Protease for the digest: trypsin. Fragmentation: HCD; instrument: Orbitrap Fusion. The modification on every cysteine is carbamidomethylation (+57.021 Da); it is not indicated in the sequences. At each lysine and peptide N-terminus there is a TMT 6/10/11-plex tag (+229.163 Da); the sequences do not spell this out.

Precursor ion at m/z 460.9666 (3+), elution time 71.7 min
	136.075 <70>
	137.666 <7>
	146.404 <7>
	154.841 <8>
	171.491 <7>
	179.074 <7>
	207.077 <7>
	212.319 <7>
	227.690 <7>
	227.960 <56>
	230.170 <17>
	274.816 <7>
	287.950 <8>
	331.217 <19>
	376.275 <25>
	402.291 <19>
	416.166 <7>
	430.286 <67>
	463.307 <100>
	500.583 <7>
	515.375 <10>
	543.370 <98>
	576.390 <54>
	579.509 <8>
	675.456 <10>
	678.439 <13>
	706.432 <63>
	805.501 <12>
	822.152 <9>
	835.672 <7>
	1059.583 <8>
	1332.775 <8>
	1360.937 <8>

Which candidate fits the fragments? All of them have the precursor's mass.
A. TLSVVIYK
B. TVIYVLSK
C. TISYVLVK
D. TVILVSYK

B; TVIYVLSK. Matched b and y ions per candidate: 2 for A, 9 for B, 2 for C and 4 for D.

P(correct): 99%
Identified fragments: 376.275: y1+ +K; 463.307: y2+ +S; 576.390: y3+ +L; 675.456: y4+ +V; 331.217: b1+ +T; 430.286: b2+ +V; 543.370: b3+ +I; 706.432: b4+ +Y; 805.501: b5+ +V; 402.291: a2+; 515.375: a3+; 678.439: a4+; 136.075: immonium Y; 230.170: whole tag